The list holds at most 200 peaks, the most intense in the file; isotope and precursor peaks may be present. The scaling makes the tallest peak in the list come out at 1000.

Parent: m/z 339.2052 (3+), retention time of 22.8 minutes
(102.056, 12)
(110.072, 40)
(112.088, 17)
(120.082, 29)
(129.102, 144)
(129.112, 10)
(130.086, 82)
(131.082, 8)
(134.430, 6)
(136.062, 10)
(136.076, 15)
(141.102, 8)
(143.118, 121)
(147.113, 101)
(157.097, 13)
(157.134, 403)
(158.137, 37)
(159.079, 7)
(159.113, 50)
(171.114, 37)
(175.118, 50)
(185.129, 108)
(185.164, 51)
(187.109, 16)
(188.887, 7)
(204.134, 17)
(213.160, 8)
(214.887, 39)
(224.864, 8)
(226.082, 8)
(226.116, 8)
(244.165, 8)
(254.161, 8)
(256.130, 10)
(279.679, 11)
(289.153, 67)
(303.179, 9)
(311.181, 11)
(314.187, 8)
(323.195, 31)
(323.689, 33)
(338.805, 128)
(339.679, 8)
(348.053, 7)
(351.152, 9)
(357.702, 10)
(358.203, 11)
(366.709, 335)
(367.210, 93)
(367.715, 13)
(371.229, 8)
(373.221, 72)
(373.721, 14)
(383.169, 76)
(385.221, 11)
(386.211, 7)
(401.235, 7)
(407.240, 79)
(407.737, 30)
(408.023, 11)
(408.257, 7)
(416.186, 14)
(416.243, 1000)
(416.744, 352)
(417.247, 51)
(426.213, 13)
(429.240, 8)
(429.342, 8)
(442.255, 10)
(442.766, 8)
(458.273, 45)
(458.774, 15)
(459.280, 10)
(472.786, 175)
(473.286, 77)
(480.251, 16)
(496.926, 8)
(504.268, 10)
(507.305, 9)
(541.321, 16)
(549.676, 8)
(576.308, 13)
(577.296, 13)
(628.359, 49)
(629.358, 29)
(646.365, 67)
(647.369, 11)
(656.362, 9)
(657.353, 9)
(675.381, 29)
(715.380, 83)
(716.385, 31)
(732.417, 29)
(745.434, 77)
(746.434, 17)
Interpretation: ALVSSVRQR
How sure: very high
PTMs: none
Formula: C42H78N16O13
Calculated mass: 1014.5934 Da
Explained intensity: 67%
Backbone bonds with an ion: 7 of 8
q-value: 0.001
Protein match: Albumin (Alb, P07724)
Taxon: Mus musculus
Neutral mass: 1014.594 Da
Identified fragments: 112.088 is imm. R-NH3 | 129.112 is imm. R | 157.134 is a_2+ | 158.137 is a_2+ isotope | 159.113 is int VS-CO | 175.118 is y_1+ | 185.129 is b_2+ | 185.164 is int LV-CO | 187.109 is int VS | 213.160 is int LV | 279.679 is y_4++ | 303.179 is y_2+ | 314.187 is y_5-H2O++ | 323.195 is y_5++ | 357.702 is y_6-H2O++ | 366.709 is y_6++ | 367.210 is y_6++ isotope | 367.715 is y_6++ 2nd isotope | 371.229 is b_4+ | 407.240 is y_7-H2O++ | 407.737 is y_7-H2O++ isotope | 416.243 is y_7++ | 416.744 is y_7++ isotope | 417.247 is y_7++ 2nd isotope | 442.255 is y_3-NH3+ | 472.786 is y_8++ | 473.286 is y_8++ isotope | 541.321 is y_4-NH3+ | 628.359 is y_5-NH3+ | 629.358 is y_5-NH3+ isotope | 715.380 is y_6-NH3+ | 716.385 is y_6-NH3+ isotope | 732.417 is y_6+

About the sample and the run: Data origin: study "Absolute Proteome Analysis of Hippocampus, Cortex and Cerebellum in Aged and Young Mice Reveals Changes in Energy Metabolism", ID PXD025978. Taxon: Mus musculus. Sample details: strain: C57BL/10J; extract: SDS lysate, MED FASP LysC and trypsin digest. enzyme=trypsin. The instrument was Q Exactive HF, and the fragmentation method was HCD.